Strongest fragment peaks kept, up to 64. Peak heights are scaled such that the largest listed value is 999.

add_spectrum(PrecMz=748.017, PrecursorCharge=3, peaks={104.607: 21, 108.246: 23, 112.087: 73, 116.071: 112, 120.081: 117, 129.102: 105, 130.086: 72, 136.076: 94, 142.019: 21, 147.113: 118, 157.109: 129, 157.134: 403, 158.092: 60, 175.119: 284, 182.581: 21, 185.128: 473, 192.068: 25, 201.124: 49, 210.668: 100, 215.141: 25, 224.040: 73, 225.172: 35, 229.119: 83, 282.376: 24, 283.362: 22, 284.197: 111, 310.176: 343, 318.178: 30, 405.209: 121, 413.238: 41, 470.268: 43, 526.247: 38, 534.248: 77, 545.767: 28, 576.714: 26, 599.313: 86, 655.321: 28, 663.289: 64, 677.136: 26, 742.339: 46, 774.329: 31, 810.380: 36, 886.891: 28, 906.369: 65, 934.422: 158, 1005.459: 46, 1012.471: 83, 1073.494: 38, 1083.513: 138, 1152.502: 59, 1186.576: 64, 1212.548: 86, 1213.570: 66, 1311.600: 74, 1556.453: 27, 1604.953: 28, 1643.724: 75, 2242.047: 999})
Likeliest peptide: RLAEEYGDRFVNEEESE(+14.02)R
Certainty: good, 90%
Molecular formula: C94H144N28O36 | Backbone bonds with an ion: 11 of 17 | Neutral mass: 2241.029 Da | Order taken from the database: R1-E4, Y6-D8, N12-E13
Marked peaks: y1+ 175.119, b8+ 934.422, y1-H2O+ 157.109, y3+ 405.209, F immonium 120.081, Y immonium 136.076, b5+ 599.313, y4+ 534.248, y13+ 1643.724, R-NH3 immonium 112.087, y7+ 906.369, y5+ 663.289, y1-NH3+ 158.092, y9+ 1152.502, p-NH3+++ 742.339, y8+ 1005.459, b4+ 470.268, b9-NH3+ 1073.494, y6-H2O+ 774.329, y2+ 318.178, y14++ 886.891, b9++ 545.767

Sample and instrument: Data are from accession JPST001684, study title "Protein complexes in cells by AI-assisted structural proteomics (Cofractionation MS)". Sample organism: Bacillus subtilis subsp. subtilis str. 168. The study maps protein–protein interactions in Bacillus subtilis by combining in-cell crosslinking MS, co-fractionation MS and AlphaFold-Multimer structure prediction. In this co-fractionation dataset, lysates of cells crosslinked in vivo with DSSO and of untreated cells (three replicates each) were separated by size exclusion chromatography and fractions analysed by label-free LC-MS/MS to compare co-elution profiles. Sample details: strain: 168. The protein sample was treated with trypsin for digestion. The mass spectrometer used for acquisition was Q Exactive.